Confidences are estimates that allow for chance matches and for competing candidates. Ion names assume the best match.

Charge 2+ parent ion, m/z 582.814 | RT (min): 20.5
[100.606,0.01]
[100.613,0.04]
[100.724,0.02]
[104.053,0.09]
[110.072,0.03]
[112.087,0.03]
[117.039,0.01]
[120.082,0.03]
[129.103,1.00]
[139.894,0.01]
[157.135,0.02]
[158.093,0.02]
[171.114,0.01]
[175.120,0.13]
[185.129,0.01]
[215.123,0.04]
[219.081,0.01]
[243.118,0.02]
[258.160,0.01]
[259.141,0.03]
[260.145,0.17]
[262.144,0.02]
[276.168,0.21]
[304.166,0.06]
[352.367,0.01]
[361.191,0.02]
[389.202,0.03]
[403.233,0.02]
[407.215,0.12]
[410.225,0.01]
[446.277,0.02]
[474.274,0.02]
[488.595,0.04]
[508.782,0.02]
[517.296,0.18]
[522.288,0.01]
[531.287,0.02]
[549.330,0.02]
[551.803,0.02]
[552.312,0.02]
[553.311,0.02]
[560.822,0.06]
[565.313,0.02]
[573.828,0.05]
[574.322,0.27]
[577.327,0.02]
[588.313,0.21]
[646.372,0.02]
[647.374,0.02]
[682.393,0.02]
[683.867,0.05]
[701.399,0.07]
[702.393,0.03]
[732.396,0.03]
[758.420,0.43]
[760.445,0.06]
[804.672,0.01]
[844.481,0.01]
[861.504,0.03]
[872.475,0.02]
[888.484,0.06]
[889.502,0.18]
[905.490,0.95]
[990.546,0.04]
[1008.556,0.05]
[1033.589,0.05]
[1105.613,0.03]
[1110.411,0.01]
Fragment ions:
905.490 y8
758.420 y7
588.313 y5
517.296 y9^2+
260.145 b2
175.120 y1
407.215 b3
104.053 imm M
701.399 y6
304.166 y2
1033.589 y9
120.082 imm F
112.087 imm R-17
389.202 b3-18
243.118 b2-17
531.287 y4
403.233 y3
508.782 y9-17^2+
446.277 KFGL internal
158.093 y1-17
171.114 GL internal
Sequences that fit:
  MKFGLGQVER [90%]
Modified residues: none
Backbone bonds with an ion: 9 of 9
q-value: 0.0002
Protein: Chemotaxis protein CheW (C3Y92_08825, A0A4V0YQS5)
Position in protein: 66-75

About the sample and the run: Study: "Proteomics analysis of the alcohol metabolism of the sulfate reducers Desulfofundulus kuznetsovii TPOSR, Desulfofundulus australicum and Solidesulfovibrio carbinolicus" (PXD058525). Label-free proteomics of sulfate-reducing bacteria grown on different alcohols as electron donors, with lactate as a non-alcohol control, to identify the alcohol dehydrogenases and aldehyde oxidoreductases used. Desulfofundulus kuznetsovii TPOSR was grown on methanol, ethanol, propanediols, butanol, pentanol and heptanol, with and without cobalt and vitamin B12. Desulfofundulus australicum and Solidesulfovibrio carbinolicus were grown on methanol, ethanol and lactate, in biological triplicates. Sample details: material: cells; genotype: wild type; treatment: electron donor: ethanol; dose: 20 mM; medium: sulfate basal medium with cobalt and vitamin B12; time: mid-exponential phase. The peptides come from proteins digested with trypsin. Precursors were fragmented using HCD; instrument: Orbitrap Exploris 480.